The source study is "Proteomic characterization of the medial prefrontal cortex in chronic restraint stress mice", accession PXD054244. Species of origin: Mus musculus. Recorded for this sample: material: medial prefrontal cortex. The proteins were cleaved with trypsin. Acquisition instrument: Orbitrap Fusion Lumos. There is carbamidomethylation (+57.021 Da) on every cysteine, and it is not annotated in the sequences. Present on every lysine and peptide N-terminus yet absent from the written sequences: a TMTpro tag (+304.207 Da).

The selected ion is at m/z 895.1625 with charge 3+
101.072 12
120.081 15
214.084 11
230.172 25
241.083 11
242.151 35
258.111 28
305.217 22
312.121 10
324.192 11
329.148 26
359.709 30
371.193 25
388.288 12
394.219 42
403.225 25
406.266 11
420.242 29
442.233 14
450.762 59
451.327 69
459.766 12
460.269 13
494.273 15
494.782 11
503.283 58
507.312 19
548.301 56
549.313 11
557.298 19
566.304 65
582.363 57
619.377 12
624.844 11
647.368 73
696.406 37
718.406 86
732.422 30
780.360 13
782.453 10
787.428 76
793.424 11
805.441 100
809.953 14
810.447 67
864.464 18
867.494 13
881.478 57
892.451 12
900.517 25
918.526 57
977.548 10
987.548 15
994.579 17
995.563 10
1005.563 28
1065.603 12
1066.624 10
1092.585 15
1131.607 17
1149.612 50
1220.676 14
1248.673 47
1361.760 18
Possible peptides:
- DQVASLSSGVIQEALANNMK [99%]
Formula: C102[13C]14H197N27[15N]4O38S | Calculated monoisotopic mass: 2682.4508 Da | Precursor error: +5.6 ppm | From protein: Microtubule-actin cross-linking factor 1, isoforms 1/2/3/4 (Macf1, Q9QXZ0) | Location: 4100-4119 | Organism: Mus musculus | Precursor neutral mass: 2682.466 Da | Order taken from the database: Q12-E13
Fragment matches:
b5: 805.441
b4: 718.406
b5-H2O: 787.428
b3: 647.368
y1: 451.327
y4: 810.447
y2: 582.363
b6: 918.526
y5: 881.478
b2: 548.301
b9: 1149.612
b10: 1248.673
y3: 696.406
int IQ: 242.151
b1: 420.242
int QE: 258.111
b7: 1005.563
int QEA: 329.148
b6-H2O: 900.517
int IQE: 371.193
intact tag: 305.217
y5-NH3: 864.464
b11: 1361.760
y6: 994.579
b9-H2O: 1131.607
b8: 1092.585
b7-H2O: 987.548
int IQEA: 442.233
a10: 1220.676
y7: 1065.603
a3: 619.377
imm(Q): 101.072
y4-NH3: 793.424
y6-NH3: 977.548